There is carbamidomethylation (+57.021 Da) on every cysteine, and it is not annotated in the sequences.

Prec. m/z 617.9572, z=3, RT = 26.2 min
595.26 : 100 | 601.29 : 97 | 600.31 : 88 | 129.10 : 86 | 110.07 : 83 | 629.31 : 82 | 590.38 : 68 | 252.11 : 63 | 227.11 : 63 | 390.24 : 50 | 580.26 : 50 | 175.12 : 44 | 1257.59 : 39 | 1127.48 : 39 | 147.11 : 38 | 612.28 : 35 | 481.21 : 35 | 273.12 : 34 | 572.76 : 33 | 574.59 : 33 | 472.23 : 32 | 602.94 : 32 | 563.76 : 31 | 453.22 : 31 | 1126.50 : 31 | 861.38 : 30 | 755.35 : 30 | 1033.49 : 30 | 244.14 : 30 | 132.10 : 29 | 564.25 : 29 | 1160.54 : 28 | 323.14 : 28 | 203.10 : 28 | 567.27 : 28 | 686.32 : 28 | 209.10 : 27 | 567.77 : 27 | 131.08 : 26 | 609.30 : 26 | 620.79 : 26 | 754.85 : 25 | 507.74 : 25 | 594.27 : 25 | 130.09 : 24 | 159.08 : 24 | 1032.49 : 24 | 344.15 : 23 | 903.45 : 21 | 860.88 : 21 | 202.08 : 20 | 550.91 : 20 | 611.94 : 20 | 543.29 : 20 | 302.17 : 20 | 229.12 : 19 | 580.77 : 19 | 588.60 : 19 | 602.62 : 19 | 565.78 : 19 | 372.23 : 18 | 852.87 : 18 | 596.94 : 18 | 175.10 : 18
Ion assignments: 110.07 (imm. H); 131.08 (a2); 132.10 (y1); 159.08 (b2); 229.12 (y2-NH3); 273.12 (b3); 323.14 (int(NAH)); 344.15 (b4); 453.22 (a5); 481.21 (b5); 580.77 (y10(2+)); 594.27 (y16(3+)); 595.26 (b6); 611.94 (parent-H2O(3+)); 612.28 (parent-NH3(3+)); 620.79 (y11-NH3(2+)); 629.31 (y11(2+)); 686.32 (y12(2+)); 754.85 (y13(2+)); 755.35 (y13(2+) M+1); 860.88 (b16(2+)); 861.38 (b16(2+) M+1); 1160.54 (y10); 1257.59 (y11)
First choice: ASNAHNPPSDRDKESNI 90%
Modifications: none; Error: -0.5 ppm; Bonds covered: 8 of 16; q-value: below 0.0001; Protein: Monocarboxylate transporter 2 (Slc16a7, O70451); Order taken from the database: P8-N16

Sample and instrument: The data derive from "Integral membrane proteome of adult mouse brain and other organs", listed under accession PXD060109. The sample analysed here came from Mus musculus. Proteolysis was carried out with trypsin.